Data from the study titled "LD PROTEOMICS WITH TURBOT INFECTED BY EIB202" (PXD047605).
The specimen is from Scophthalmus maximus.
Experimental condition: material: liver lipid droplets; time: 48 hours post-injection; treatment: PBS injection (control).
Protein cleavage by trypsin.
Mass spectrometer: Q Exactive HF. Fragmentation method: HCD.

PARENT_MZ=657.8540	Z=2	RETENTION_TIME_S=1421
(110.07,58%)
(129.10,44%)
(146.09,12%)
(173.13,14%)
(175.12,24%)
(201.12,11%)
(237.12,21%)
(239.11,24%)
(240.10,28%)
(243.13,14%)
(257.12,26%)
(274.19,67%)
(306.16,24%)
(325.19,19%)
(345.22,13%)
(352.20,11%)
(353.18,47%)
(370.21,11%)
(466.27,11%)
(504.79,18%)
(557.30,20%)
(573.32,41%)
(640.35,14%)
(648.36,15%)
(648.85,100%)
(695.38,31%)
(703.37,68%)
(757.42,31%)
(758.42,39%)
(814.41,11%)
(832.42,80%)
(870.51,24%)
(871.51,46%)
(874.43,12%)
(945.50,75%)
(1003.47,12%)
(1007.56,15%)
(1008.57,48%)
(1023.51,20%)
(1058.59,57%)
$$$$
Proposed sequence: QQILESQVDVR
Match confidence: 99%
Other candidates: -
PTMs: none; Formula: C55H95N17O20; Precursor mass error: -0.4 ppm; Explained intensity: 54%; Measured neutral mass: 1313.693 Da; Order not fixed by the main ion series: S6-D9
Fragment matches: {"y1": 175.12, "y2": 274.19, "y6": 703.37, "y7": 832.42, "y8": 945.50, "y9": 1058.59, "b2": 257.12, "b3": 370.21, "y7-H2O": 814.41, "b2-H2O": 239.11, "b2-NH3": 240.10, "b3-H2O": 352.20, "b3-NH3": 353.18, "b4-NH3": 466.27, "b9-H2O": 1023.51, "p-H2O++": 648.85, "internal LE": 243.13}